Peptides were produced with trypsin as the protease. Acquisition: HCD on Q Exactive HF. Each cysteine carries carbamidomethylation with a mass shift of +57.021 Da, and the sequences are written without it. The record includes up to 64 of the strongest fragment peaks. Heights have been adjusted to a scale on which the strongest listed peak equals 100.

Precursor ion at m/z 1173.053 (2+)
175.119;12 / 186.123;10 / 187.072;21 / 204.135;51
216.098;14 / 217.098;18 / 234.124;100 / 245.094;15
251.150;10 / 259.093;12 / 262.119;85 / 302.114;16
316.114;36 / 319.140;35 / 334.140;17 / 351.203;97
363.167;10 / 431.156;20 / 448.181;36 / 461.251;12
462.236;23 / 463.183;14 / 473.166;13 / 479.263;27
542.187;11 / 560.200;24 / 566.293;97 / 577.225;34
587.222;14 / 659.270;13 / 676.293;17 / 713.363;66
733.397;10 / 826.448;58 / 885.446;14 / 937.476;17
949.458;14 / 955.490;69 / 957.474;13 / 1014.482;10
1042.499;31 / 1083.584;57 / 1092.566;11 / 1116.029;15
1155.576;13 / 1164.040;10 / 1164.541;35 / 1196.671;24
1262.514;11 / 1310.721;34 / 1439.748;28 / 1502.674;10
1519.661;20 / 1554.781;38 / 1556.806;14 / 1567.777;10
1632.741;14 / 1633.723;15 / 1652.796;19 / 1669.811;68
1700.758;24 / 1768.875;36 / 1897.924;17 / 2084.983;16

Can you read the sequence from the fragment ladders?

The precursor has m/z 1173.053 and charge 2+, which gives a neutral mass of 2344.091 Da.

y-ion ladder, read starting at the C-terminus, from H2O plus a proton (19.018):
y2 204.135: +185.117 = a gap (could be G + K, in either order)
y3 351.203: +147.068 = F
y4 479.263: +128.060 = Q
y5 566.293: +87.030 = S
y6 713.363: +147.070 = F
y7 826.448: +113.085 = L/I
y8 955.490: +129.042 = E
y9 1083.584: +128.094 = K
y10 1196.671: +113.087 = L/I
y11 1310.721: +114.050 = N
y12 1439.748: +129.027 = E
y13 1554.781: +115.033 = D
y14 1669.811: +115.030 = D
y15 1768.875: +99.064 = V
y16 1897.924: +129.049 = E
Difference between MH+ and the last y ion: 447.17 = a stretch of undetermined residues

b series, N-terminal end first, starting from the mass of a proton (1.007):
b2 262.119: +261.112 = a gap (could be F + N, in either order)
b3 319.140: +57.021 = G
b4 448.181: +129.041 = E
b5 577.225: +129.044 = E
b6 676.293: +99.068 = V
b ion 1262.514: +586.221 = a stretch of undetermined residues
b ion 1519.661: +257.147 = a gap (could be E + K, or R + T, in either order)
b ion 1632.741: +113.080 = L/I

Result: <gap 261.112>GEEVDDENLKELFSQF<gap 185.117>, incomplete where a mass is shown. L stands for leucine or isoleucine, which have the same mass.

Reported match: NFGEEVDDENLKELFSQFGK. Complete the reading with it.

261.112 = NF (calculated 261.111)
185.117 = GK (calculated 185.116)
Its calculated mass is 2344.086 Da, and the precursor gives 2344.091.

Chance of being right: 99%
Marked peaks: 186.12 (y2-H2O); 187.07 (GE internal); 204.14 (y2); 216.10 (SQ internal); 234.12 (a2); 245.09 (b2-NH3); 259.09 (EE internal); 262.12 (b2); 302.11 (b3-NH3); 316.11 (GEE internal); 319.14 (b3); 334.14 (FGE internal); 351.20 (y3); 363.17 (FSQ internal); 431.16 (b4-NH3); 448.18 (b4); 461.25 (y4-H2O); 462.24 (y4-NH3); 463.18 (FGEE internal); 479.26 (y4); 560.20 (b5-NH3); 566.29 (y5); 577.23 (b5); 659.27 (b6-NH3); 676.29 (b6); 713.36 (y6); 826.45 (y7); 937.48 (y8-H2O); 949.46 (y16^2+); 955.49 (y8); 1042.50 (y18^2+); 1083.58 (y9); 1116.03 (y19^2+); 1164.04 (p-H2O^2+); 1164.54 (p-NH3^2+); 1196.67 (y10); 1262.51 (b11); 1310.72 (y11); 1439.75 (y12); 1519.66 (b13); 1554.78 (y13); 1632.74 (b14); 1652.80 (y14-NH3); 1669.81 (y14); 1768.88 (y15); 1897.92 (y16)